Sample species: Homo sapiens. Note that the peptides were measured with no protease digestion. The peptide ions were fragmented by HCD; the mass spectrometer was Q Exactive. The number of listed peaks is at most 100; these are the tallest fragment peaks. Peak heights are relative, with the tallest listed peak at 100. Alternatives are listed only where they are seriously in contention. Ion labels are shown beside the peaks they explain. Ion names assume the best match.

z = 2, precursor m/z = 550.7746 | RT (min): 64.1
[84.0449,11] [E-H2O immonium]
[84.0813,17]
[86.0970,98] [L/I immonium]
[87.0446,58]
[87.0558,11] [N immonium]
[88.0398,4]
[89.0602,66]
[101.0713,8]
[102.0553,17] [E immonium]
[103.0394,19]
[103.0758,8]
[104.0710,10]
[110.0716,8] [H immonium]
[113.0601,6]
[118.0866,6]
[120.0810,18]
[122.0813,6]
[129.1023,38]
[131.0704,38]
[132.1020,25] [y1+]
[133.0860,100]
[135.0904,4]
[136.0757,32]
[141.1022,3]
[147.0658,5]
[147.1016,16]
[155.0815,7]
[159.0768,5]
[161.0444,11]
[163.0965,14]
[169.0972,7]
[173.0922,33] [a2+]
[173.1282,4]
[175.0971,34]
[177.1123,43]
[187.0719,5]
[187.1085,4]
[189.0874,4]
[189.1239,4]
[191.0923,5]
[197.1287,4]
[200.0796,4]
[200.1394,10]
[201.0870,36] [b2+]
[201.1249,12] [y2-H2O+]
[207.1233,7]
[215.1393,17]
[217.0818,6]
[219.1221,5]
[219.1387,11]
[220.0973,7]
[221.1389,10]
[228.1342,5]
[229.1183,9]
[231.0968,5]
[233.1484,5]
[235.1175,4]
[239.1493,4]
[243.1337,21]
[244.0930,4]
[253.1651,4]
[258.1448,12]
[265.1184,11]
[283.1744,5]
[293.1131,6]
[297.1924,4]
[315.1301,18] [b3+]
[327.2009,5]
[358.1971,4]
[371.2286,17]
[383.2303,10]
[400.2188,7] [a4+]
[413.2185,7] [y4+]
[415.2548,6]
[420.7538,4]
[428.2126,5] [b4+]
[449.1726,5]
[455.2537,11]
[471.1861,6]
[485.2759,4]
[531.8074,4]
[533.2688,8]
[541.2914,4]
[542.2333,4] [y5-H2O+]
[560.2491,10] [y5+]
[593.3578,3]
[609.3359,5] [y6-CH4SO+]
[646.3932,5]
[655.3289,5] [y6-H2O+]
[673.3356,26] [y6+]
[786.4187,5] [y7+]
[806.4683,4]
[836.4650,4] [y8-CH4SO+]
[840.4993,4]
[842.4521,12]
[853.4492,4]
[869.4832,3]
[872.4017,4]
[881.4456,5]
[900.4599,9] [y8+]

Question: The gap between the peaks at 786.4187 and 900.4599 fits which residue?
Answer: The gap comes to 114.0412. The residue that fits is asparagine (N), residue mass 114.0429.

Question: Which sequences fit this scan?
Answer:
  AENILM(+15.99)GHSL [99%]

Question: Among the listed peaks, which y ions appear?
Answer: y1, y4, y5, y6, y7 and y8.

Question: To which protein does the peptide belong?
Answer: Protein TALPID3 (KIAA0586, Q9BVV6), residues 1336 to 1345.

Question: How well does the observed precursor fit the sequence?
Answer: Theoretical m/z 550.7739; mass error +1.3 ppm.